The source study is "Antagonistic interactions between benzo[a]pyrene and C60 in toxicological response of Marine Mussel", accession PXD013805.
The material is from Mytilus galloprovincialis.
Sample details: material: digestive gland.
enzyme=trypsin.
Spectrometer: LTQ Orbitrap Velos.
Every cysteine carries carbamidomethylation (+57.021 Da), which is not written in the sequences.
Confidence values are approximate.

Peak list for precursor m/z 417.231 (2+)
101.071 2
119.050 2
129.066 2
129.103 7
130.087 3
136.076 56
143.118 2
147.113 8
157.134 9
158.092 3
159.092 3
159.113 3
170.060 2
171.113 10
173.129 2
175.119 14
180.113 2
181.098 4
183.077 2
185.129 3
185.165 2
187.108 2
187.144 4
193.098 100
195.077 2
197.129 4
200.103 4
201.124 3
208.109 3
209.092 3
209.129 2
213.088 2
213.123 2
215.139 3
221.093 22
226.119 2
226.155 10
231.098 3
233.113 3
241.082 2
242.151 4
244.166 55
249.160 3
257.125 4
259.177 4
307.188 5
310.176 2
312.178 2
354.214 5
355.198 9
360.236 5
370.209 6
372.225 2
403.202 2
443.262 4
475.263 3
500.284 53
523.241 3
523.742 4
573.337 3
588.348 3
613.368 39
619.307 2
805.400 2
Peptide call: GYLGAQPK
Match confidence: 99%
Could also be: none
Mods: none | Cleavages seen: 6 of 7 | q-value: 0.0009 | Source protein: KY-like immunoglobulin-like domain-containing protein (MGAL_10B048106, A0A8B6CNV4) | Position in protein: 9-16 | Organism: Mytilus galloprovincialis | Order not fixed by the main ion series: G1-Y2
Assignments: 101.071 imm Q, 129.066 GA internal, 129.103 y1-H2O, 130.087 y1-NH3, 136.076 imm Y, 143.118 LG-CO internal, 147.113 y1, 171.113 LG internal, 193.098 a2, 200.103 AQ internal, 221.093 b2, 226.119 QP internal, 226.155 y2-H2O, 242.151 LGA internal, 244.166 y2, 257.125 GAQ internal, 307.188 y6++, 354.214 y3-H2O, 355.198 y3-NH3, 370.209 LGAQ internal, 372.225 y3, 443.262 y4, 500.284 y5, 613.368 y6